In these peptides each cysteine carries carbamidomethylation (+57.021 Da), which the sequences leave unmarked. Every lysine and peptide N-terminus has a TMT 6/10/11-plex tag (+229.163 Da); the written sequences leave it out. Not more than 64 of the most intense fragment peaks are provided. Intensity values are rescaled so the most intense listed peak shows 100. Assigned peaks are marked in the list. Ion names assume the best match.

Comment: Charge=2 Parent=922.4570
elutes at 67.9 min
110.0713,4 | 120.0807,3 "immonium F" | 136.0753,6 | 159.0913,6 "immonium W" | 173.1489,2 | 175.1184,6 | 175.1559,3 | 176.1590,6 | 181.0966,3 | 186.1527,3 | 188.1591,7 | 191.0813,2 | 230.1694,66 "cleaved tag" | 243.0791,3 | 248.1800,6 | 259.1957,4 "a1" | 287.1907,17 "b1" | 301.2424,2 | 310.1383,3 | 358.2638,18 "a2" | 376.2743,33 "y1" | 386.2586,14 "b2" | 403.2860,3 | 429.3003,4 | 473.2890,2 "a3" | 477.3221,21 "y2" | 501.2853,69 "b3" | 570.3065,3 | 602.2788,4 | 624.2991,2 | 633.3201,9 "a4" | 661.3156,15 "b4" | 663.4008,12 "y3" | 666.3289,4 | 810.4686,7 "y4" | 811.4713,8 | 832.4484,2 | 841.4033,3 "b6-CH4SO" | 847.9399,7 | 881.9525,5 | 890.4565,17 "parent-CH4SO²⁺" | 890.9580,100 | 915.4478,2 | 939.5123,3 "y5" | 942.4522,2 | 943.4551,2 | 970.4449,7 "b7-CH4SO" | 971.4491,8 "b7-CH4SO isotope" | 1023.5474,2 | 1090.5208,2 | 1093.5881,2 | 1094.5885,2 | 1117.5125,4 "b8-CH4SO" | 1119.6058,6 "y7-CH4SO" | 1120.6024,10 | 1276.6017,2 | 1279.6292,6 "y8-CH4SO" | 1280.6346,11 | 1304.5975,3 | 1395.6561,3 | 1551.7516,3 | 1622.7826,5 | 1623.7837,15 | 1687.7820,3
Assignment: GVDCPM(+15.99)EFWTK
ID confidence: firm, 98%
Elemental formula: C77[13C]8H128N16[15N]2O23S2
Matched intensity: 57%
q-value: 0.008
Precursor neutral mass: 1842.899 Da

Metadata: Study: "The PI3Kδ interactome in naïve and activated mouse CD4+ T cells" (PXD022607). The biological source of the sample is Mus musculus. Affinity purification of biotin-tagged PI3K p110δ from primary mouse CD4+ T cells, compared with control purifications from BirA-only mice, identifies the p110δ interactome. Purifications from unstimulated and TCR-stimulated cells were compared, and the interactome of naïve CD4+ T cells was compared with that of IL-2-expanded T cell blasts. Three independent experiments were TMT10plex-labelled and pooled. Experimental condition: material: CD4+ T cell blasts; extract: streptavidin affinity purification; mixed: p110δ-AviTag vs control pull-down, unstimulated vs TCR-stimulated. Cleaved with trypsin. Instrument and fragmentation method: Q Exactive Plus, HCD.